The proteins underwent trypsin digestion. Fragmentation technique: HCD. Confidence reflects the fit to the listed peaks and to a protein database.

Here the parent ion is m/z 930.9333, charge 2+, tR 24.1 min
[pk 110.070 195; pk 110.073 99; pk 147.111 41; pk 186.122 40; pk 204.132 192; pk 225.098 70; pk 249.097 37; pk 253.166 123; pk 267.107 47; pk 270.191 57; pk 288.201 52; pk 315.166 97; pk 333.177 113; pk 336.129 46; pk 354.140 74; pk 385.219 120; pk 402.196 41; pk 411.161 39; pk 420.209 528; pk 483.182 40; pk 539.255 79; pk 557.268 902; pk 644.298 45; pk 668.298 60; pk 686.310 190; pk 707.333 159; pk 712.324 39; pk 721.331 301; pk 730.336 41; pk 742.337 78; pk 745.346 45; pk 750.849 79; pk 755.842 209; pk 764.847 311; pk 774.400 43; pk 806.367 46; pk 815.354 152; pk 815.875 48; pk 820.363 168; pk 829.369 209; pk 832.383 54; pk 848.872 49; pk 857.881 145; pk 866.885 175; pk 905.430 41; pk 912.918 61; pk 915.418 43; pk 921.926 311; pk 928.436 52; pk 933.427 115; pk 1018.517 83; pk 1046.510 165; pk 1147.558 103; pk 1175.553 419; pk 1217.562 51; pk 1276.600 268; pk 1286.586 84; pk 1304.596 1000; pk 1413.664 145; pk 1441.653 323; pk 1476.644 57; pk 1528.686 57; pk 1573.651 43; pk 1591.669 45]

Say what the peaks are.
y1+ +K (147.111) | y2+ +G (204.132) | y3+ +E (333.177) | y4+ +S (420.209) | y6+ +EH (686.310) | y7+ +E (815.354) | y8+ +L (928.436) | y11+ +TST (1217.562) | y14+ +GDS (1476.644) | y15+ +D (1591.669) | b2+ +LR (270.191) | b3+ +D (385.219) | b5+ +GD (557.268) | b6+ +S (644.298) | b7+ +T (745.346) | b8+ +S (832.383) | b9+ +T (933.427) | b10+ +L (1046.510) | b11+ +E (1175.553) | b12+ +E (1304.596) | b13+ +H (1441.653) | b13++ (721.331) | b14+ +S (1528.686) | b14++ (764.847) | b15++ +E (829.369) | b16++ +G (857.881) | y2-H2O+ (186.122) | y3-H2O+ (315.166) | y4-H2O+ (402.196) | y6-H2O+ (668.298) | y15-H2O+ (1573.651) | b2-NH3+ (253.166) | b5-H2O+ (539.255) | b9-H2O+ (915.418) | b12-H2O+ (1286.586) | b13-H2O++ (712.324) | b14-H2O++ (755.842) | b15-H2O++ (820.363) | b16-H2O++ (848.872) | a9+ (905.430) | a10+ (1018.517) | a11+ (1147.558) | a12+ (1276.600) | a13+ (1413.664) | prec-H2O++ (921.926) | HS internal (225.098) | EH-H2O internal (249.097) | EH internal (267.107) | EHS-H2O internal (336.129) | EHS internal (354.140) | HSEG internal (411.161) | EEHS internal (483.182) | Imm-H (110.070)

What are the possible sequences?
{"LRDGDSTSTLEEHSEGK": "99%"}

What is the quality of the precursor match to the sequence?
With a calculated m/z of 930.9321, the error comes to +1.3 ppm.

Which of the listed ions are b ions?
b2, b3, b5, b6, b7, b8, b9, b10, b11, b12, b13, b14, b15 and b16.

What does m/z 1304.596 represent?
m/z 1304.596 is assigned as b12+, that is, the first 12 residues (LRDGDSTSTLEE), charge 1+.

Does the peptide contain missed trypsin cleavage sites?
1, located after R2.